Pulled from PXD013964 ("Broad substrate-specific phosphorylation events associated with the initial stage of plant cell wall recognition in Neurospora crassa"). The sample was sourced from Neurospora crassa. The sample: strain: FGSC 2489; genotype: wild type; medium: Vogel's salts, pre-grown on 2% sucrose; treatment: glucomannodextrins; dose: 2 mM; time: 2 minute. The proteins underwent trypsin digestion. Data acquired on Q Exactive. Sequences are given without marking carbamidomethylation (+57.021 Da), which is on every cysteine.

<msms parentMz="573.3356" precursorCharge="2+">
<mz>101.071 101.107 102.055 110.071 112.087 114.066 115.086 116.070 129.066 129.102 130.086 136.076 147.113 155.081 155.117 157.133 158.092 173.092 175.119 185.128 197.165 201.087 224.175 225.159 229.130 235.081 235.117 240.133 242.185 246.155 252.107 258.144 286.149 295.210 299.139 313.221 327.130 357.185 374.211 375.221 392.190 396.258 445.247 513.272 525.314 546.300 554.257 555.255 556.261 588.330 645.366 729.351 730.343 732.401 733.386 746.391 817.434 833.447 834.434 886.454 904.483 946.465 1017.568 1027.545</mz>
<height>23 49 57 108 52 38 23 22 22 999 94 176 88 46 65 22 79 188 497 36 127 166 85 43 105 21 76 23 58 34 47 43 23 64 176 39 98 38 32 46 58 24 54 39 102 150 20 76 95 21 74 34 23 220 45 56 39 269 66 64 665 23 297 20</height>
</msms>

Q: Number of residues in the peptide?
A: Peptide length = 11 residues.

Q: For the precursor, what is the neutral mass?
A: First m/z − 1.00728, then × 2: 1144.657 Da.

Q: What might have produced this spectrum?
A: KLATSVTAAQR
Match confidence: 0.99
Lower-ranked matches: none

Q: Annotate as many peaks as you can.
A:
mz,ion
101.071,imm. Q
101.107,a1
112.087,imm. R-NH3
155.081,internal-AT-H2O
157.133,internal-LA-CO
158.092,y1-NH3
173.092,internal-AT
175.119,y1
185.128,internal-LA
224.175,b2-H2O
225.159,b2-NH3
242.185,b2
286.149,y2-NH3
295.210,b3-H2O
313.221,b3
357.185,y3-NH3
374.211,y3
396.258,b4-H2O
445.247,y4
546.300,y5
645.366,y6
732.401,y7
833.447,y8
904.483,y9
1017.568,y10

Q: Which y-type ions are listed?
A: y1, y3, y4, y5, y6, y7, y8, y9 and y10.

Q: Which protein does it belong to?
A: Ribosome biogenesis protein ytm1 (ytm1, Q9C2I5), residues 272 to 282.

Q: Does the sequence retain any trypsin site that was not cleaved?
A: The enzyme failed to cut after K1, giving a count of 1.

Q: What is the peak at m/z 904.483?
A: The peak at m/z 904.483 is y9: the last 9 residues (ATSVTAAQR), charge 1+.